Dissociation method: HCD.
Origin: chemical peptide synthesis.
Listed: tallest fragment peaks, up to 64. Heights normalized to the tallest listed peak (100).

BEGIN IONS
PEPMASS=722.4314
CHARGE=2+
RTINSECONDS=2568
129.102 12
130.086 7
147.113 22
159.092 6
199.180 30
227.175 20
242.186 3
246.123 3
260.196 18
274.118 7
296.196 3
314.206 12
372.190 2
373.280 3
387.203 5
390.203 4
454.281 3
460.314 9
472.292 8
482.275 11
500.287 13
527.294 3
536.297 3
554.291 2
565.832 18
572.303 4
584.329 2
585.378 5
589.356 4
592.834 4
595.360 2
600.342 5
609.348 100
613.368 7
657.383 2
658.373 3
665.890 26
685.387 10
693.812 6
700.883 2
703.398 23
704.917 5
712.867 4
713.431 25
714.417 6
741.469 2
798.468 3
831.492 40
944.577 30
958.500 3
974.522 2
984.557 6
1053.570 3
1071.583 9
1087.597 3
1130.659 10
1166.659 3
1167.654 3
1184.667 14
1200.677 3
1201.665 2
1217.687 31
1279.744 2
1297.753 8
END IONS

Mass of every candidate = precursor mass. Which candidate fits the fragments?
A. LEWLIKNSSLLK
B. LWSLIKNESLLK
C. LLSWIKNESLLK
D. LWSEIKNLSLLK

It is C, LLSWIKNESLLK. b and y ions that find a matching peak: 11 for A, 19 for B, 24 for C and 12 for D.

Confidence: 99%
What each peak is: y1-H2O (129.102), y1-NH3 (130.086), y1 (147.113), imm W (159.092), a2 (199.180), b2 (227.175), y2-H2O (242.186), internal-SW-CO (246.123), y2 (260.196), internal-SW (274.118), b3-H2O (296.196), b3 (314.206), internal-KNE (372.190), y3 (373.280), internal-LSW (387.203), y4 (460.314), a4 (472.292), b4-H2O (482.275), b4 (500.287), b9-H2O²⁺ (527.294), b9²⁺ (536.297), y9²⁺ (565.832), b10-NH3²⁺ (584.329), a5 (585.378), y5 (589.356), b10²⁺ (592.834), b5-H2O (595.360), y10-H2O²⁺ (600.342), y10²⁺ (609.348), b5 (613.368), y11²⁺ (665.890), y6-H2O (685.387), y6 (703.398), p-H2O²⁺ (713.431), b6 (741.469), y7 (831.492), y8 (944.577), b8 (984.557), b9-H2O (1053.570), b9 (1071.583), y9 (1130.659), b10-H2O (1166.659), b10-H2O M+1 (1167.654), b10 (1184.667), y10 (1217.687), b11-H2O (1279.744), b11 (1297.753)